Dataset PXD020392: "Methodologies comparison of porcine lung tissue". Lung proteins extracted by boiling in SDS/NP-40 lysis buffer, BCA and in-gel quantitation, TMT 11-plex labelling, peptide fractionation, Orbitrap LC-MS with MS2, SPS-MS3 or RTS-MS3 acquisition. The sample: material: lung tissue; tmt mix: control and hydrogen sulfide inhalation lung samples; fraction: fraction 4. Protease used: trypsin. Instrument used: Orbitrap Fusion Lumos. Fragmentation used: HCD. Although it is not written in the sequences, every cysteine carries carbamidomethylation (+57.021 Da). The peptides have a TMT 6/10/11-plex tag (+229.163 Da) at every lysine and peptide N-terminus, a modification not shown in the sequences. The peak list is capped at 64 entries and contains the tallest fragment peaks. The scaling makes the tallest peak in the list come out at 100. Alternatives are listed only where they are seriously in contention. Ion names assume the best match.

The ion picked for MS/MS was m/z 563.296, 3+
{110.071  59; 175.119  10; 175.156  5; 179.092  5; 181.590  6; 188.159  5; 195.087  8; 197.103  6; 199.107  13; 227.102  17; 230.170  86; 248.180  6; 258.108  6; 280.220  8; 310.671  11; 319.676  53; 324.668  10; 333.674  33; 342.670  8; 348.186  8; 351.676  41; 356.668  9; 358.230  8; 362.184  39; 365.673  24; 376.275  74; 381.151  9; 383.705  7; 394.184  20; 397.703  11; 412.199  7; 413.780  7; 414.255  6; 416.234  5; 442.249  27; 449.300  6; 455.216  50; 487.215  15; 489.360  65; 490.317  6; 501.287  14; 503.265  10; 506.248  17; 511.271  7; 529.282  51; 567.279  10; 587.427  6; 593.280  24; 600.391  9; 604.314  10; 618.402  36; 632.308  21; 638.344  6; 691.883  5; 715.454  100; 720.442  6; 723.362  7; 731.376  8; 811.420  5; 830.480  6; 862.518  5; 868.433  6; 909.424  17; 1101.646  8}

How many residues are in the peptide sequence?
The peptide has 11 residues.

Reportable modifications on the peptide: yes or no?
Yes. To report: oxidation on M1.

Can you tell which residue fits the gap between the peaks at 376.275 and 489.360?
The residue mass of leucine or isoleucine (L/I) is 113.084, which matches the gap of 113.085.

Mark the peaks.
- 376.275: y1 +K
- 489.360: y2 +L
- 618.402: y3 +E
- 715.454: y4 +P
- 358.230: y4++
- 830.480: y5 +D
- 506.248: b2 +M[+15.9949]E
- 593.280: b3 +S
- 365.673: b4++ +H
- 394.184: b5++ +G
- 487.215: b7++ +AD
- 600.391: y3-H2O
- 442.249: b2-CH4SO
- 529.282: b3-CH4SO
- 356.668: b4-H2O++
- 723.362: b5-CH4SO
- 909.424: b7-CH4SO
- 195.087: internal HG
- 199.107: internal PE-CO
- 227.102: internal PE
- 381.151: internal HGAD
- 455.216: internal DPEL
- 110.071: Imm-H
- 230.170: cleaved tag

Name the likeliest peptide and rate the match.
M[+15.9949]ESHGADPELK
How sure: very high
Further peaks fit a co-eluting peptide: SGEEVHGEAAEAPQKPR, 4+, precursor 563.30. Ions: y1 175.119, b3 503.265, b4 632.308, b5 731.376, b6 868.433